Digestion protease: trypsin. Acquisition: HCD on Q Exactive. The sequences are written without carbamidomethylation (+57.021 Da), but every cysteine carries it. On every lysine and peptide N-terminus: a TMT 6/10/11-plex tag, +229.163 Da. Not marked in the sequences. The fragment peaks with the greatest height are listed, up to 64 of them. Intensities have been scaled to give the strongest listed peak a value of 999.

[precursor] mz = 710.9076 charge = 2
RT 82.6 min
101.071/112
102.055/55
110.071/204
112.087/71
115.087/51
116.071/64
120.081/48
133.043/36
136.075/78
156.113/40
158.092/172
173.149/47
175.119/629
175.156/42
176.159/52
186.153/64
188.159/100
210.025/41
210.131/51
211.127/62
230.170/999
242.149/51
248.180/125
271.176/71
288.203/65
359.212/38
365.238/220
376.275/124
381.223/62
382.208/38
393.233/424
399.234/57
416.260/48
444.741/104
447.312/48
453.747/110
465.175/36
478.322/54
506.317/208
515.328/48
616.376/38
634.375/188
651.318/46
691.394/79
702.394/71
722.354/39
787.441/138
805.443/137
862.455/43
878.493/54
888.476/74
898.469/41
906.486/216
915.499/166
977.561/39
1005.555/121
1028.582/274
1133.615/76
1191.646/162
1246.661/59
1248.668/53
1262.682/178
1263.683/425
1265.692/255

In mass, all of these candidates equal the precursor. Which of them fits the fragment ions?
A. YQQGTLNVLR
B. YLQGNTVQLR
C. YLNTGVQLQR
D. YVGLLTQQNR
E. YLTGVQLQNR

Candidate B, YLQGNTVQLR.

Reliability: 99%
Explained peaks: 175.119 is y1 | 288.203 is y2 | 416.260 is y3 | 515.328 is y4 | 616.376 is y5 | 787.441 is y7 | 915.499 is y8 | 1028.582 is y9 | 393.233 is b1 | 506.317 is b2 | 634.375 is b3 | 691.394 is b4 | 805.443 is b5 | 906.486 is b6 | 1005.555 is b7 | 1133.615 is b8 | 158.092 is y1-NH3 | 271.176 is y2-NH3 | 399.234 is y3-NH3 | 898.469 is y8-NH3 | 888.476 is b6-H2O | 365.238 is a1 | 478.322 is a2 | 878.493 is a6 | 977.561 is a7 | 702.394 is prec-NH3++ | 242.149 is int(LQ) | 101.071 is imm Q | 112.087 is imm R-NH3 | 136.075 is imm Y | 230.170 is intact tag